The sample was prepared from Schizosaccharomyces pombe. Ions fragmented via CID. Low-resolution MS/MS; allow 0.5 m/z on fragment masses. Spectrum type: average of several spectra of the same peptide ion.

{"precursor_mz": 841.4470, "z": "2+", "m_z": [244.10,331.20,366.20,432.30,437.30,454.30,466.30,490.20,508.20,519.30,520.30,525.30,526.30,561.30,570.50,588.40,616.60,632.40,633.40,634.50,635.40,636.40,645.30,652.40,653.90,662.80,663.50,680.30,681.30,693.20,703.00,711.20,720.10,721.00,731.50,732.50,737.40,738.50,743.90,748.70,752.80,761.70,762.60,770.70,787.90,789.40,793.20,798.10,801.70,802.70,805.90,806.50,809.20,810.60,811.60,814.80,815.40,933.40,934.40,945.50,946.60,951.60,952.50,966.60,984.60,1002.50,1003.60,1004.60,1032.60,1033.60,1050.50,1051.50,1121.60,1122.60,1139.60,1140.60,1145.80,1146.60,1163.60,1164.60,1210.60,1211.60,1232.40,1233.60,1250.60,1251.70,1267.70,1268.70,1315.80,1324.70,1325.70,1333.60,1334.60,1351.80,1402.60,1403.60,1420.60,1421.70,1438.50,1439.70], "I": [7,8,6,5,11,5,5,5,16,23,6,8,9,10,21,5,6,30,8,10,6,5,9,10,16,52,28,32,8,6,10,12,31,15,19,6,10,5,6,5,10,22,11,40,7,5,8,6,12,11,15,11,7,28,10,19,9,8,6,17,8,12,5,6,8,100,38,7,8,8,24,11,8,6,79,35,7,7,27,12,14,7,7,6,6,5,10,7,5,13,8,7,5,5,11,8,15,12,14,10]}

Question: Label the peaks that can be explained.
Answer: 1002.50 y10, 1139.60 y11, 662.80 y14^2, 770.70 y16^2, 1003.60 y10 isotope, 1140.60 y11 isotope, 680.30 b8, 720.10 y15^2 or b16^2, 632.40 y6, 1163.60 b13, 1050.50 b12, 519.30 y5, 570.50 y11^2, 731.50 y7, 945.50 y9, 1420.60 b16-H2O or y15-H2O, 805.90 y17^2, 1438.50 b16 or y15, 1210.60 y12, 1324.70 y14, 1164.60 b13 isotope, 951.60 b11, 1051.50 b12 isotope, 1267.70 y13, 737.40 b9, 652.40 a8, 634.50 y13^2, 526.30 b7-NH3, 525.30 b7-H2O, 633.40 y6 isotope, 1032.60 b12-H2O, 331.20 y3, 1121.60 y11-H2O, 681.30 b8 isotope, 946.60 y9 isotope, 1325.70 y14 isotope, 984.60 y10-H2O, 933.40 b11-H2O, 1211.60 y12 isotope, 1268.70 y13 isotope, 1146.60 b13-NH3, 1333.60 b15-H2O, 520.30 y5 isotope, 732.50 y7 isotope, 454.30 b6-H2O, 432.30 y4, 738.50 b9 isotope, 1351.80 b15, 952.50 b11 isotope

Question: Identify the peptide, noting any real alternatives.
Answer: AATNGGAHGTLVLSTSPK
Confidence: 99%

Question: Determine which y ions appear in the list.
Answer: y3, y4, y5, y6, y7, y9, y10, y11, y12, y13, y14, y16 and y17.

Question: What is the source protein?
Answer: Alcohol dehydrogenase (adh1, P00332), residues 236 to 253.